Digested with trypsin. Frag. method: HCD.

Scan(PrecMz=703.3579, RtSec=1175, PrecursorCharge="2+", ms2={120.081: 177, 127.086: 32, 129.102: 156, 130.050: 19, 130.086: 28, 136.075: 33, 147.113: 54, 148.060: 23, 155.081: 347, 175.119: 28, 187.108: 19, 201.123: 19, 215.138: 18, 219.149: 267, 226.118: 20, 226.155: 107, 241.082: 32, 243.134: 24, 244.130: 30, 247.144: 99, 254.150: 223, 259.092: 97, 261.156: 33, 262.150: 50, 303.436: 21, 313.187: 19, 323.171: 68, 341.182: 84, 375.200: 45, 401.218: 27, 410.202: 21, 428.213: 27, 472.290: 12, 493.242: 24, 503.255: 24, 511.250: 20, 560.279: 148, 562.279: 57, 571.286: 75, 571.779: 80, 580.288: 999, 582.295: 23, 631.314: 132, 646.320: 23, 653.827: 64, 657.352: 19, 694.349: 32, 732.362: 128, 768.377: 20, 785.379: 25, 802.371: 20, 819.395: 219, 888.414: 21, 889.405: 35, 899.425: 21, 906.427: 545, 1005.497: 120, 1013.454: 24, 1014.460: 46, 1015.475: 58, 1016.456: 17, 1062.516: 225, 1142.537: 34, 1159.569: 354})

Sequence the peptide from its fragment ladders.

The precursor is at m/z 703.3579, its charge is 2+, and its neutral mass is 1404.701 Da.

y ladder from the C-terminus, baseline water + proton = 19.018:
y1 147.113: +128.095 = K
y2 261.156: +114.043 = N
y3 375.200: +114.044 = N
y4 503.255: +128.055 = Q
y5 560.279: +57.024 = G
y6 631.314: +71.035 = A
y7 732.362: +101.048 = T
y8 819.395: +87.033 = S
y9 906.427: +87.032 = S
y10 1005.497: +99.070 = V
y11 1062.516: +57.019 = G
y12 1159.569: +97.053 = P
Step from the last y ion to MH+: 246.14 = maybe F + V; order not shown

Take a proton (1.007) as the start and read the b series from the N-terminus:
b2 247.144: +246.137 = maybe F + V; order not shown
b4 401.218: +154.074 = maybe G + P; order not shown

Together the steps give [246.137 Da]PGVSSTAGQNNK, with each open stretch written as its mass.

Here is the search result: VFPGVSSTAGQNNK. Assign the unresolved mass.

Gap 246.137 -> VF (246.137)
Whole peptide: calculated 1404.700 Da, measured 1404.701.

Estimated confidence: confident, 99%
Labelled peaks:
Imm-F	120.081
int. PG-CO	127.086
y1-H2O+	129.102
y1-NH3+	130.086
y1+	147.113
int. PG	155.081
int. VS	187.108
a2+	219.149
y2-NH3+	244.130
b2+	247.144
int. PGV	254.150
y2+	261.156
int. PGVS	341.182
y3+	375.200
b4+	401.218
y8++	410.202
int. PGVSS	428.213
y4+	503.255
y5+	560.279
y12-H2O++	571.286
y12-NH3++	571.779
y12++	580.288
y6+	631.314
y13++	653.827
prec-H2O++	694.349
y7+	732.362
y8-NH3+	802.371
y8+	819.395
y9-H2O+	888.414
y9-NH3+	889.405
y9+	906.427
y10+	1005.497
y11+	1062.516
y12-NH3+	1142.537
y12+	1159.569